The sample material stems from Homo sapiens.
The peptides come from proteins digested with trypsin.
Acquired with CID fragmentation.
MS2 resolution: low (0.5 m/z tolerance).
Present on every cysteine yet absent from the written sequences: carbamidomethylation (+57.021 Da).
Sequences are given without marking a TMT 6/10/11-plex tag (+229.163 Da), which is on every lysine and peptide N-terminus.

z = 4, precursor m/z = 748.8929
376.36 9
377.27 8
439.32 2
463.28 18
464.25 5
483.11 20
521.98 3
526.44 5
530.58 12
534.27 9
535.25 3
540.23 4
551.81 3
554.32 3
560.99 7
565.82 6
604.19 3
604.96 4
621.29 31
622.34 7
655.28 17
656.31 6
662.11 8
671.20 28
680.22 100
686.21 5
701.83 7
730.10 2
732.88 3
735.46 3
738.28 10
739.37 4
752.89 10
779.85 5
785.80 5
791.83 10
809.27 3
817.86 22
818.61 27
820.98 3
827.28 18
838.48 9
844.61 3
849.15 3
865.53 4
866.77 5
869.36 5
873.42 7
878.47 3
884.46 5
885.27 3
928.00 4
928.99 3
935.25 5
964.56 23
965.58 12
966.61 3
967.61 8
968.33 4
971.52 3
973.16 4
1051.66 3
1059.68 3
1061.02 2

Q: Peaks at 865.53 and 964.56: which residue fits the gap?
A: Gap 99.03: valine (V), residue mass 99.07.

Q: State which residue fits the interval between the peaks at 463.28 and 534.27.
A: The peaks are 70.99 apart, matching alanine (A) with residue mass 71.04.

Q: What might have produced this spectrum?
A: PGVATPLVSSSDYMPMAPQNVSASK, 0.99

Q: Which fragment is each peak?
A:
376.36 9 y1
377.27 8 ?
439.32 2 ?
463.28 18 y2
464.25 5 y2 isotope
483.11 20 b3 or b8++
521.98 3 ?
526.44 5 ?
530.58 12 y8++
534.27 9 y3
535.25 3 y3 isotope
540.23 4 ?
551.81 3 ?
554.32 3 b4
560.99 7 ?
565.82 6 ?
604.19 3 ?
604.96 4 ?
621.29 31 y4
622.34 7 y4 isotope
655.28 17 b5
656.31 6 b5 isotope
662.11 8 ?
671.20 28 b12++
680.22 100 y11++
686.21 5 ?
701.83 7 ?
730.10 2 ?
732.88 3 ?
735.46 3 ?
738.28 10 ?
739.37 4 ?
752.89 10 b13++
779.85 5 ?
785.80 5 ?
791.83 10 ?
809.27 3 ?
817.86 22 b14++ or y13-H2O++
818.61 27 ?
820.98 3 ?
827.28 18 y13++
838.48 9 ?
844.61 3 ?
849.15 3 ?
865.53 4 b7
866.77 5 ?
869.36 5 ?
873.42 7 ?
878.47 3 ?
884.46 5 y14++
885.27 3 ?
928.00 4 y15++
928.99 3 ?
935.25 5 ?
964.56 23 b8
965.58 12 b8 isotope
966.61 3 ?
967.61 8 b17++
968.33 4 ?
971.52 3 y16++
973.16 4 ?
1051.66 3 b9
1059.68 3 y8
1061.02 2 ?

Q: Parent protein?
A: Insulin receptor substrate 4 (IRS4, O14654), residues 705 to 729.

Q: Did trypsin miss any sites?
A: No missed cleavages.

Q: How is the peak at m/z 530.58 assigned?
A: The peak at m/z 530.58 is y8++: the last 8 residues (PQNVSASK), charge 2+.